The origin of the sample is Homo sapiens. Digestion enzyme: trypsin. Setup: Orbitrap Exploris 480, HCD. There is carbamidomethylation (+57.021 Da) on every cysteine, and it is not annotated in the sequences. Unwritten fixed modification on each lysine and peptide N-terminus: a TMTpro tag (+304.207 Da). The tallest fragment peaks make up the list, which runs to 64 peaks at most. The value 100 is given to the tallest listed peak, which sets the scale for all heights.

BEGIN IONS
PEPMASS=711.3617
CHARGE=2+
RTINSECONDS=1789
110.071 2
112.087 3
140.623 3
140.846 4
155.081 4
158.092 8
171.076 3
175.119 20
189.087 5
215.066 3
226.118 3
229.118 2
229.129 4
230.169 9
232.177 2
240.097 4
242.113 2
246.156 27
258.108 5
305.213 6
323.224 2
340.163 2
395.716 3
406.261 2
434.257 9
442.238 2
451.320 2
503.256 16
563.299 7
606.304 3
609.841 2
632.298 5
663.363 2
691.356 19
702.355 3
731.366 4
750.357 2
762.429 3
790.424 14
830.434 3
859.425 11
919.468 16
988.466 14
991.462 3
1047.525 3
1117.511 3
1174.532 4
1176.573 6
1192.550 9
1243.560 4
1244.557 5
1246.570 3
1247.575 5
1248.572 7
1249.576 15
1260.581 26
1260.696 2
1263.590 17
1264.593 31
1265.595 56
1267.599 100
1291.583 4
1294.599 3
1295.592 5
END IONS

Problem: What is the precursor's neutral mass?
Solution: That works out to 1420.709 Da: (m/z − 1.00728) × 2.

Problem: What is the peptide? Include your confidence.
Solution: EEQVEQEAR
Confidence in the match: 0.99
Close rivals: nothing close

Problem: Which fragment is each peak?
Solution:
m/z 112.087: imm. R-NH3
m/z 158.092: y(1)-NH3
m/z 175.119: y(1)
m/z 229.129: y(2)-NH3
m/z 246.156: y(2)
m/z 305.213: tag ion
m/z 406.261: a(1)
m/z 434.257: b(1)
m/z 503.256: y(4)
m/z 563.299: b(2)
m/z 632.298: y(5)
m/z 663.363: a(3)
m/z 691.356: b(3)
m/z 702.355: prec-H2O^2
m/z 731.366: y(6)
m/z 762.429: a(4)
m/z 790.424: b(4)
m/z 859.425: y(7)
m/z 919.468: b(5)
m/z 988.466: y(8)
m/z 1047.525: b(6)
m/z 1176.573: b(7)

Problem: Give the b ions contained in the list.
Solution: b1, b2, b3, b4, b5, b6 and b7.